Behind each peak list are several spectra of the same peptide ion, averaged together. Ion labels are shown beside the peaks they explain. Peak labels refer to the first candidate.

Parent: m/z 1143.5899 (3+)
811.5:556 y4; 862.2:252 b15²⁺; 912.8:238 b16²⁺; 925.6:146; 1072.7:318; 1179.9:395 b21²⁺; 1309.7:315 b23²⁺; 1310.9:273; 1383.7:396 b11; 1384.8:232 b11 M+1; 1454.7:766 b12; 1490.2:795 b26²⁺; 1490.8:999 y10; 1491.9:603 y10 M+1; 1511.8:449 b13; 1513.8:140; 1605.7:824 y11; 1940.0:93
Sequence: [iTRAQ8plex]-HTGPGILSMANAGPNTN[Deamidated]GSQFFIC[Carbamidomethyl]TVK[iTRAQ8plex]
Match confidence: 75%
Also possible: [iTRAQ8plex]-HTGPGILSMAN[Deamidated]AGPNTNGSQFFIC[Carbamidomethyl]TVK[iTRAQ8plex] 10%; [iTRAQ8plex]-HTGPGILSMANAGPN[Deamidated]TNGSQFFIC[Carbamidomethyl]TVK[iTRAQ8plex] 5%; other 10%

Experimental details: The biological material was derived from Arabidopsis thaliana. For these spectra the fragmentation method was CID. Expect fragment mass errors of up to 0.5 m/z.